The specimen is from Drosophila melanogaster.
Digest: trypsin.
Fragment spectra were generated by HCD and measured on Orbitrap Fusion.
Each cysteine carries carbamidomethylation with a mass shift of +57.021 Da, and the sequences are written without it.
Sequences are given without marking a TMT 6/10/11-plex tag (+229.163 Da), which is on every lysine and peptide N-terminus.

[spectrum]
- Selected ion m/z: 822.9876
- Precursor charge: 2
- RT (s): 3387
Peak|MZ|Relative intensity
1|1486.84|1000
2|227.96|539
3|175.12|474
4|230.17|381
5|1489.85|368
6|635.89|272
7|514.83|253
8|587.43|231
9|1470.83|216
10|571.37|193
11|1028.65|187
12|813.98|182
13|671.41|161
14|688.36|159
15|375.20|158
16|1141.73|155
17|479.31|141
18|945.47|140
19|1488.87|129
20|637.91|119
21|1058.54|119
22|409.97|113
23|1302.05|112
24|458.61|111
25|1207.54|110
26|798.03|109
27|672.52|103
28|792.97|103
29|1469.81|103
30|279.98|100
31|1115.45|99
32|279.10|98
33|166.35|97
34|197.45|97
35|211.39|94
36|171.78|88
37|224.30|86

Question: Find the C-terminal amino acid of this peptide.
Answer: Arginine [R].

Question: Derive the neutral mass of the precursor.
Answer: 1643.961 Da, found by subtracting 1.00728 from the m/z and multiplying the difference by 2.

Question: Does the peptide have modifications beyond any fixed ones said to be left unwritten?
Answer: Negative.

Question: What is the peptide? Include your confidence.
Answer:
  KIQEALEAER, 99%

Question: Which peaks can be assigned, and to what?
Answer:
y1 175.12
y3 375.20
y6 688.36
y8 945.47
y9 1058.54
b1 587.43
b5 1028.65
b5 2+ 514.83
b6 1141.73
b6 2+ 571.37
b7 2+ 635.89
b8 2+ 671.41
a2 672.52
p-H2O 2+ 813.98
intact tag 230.17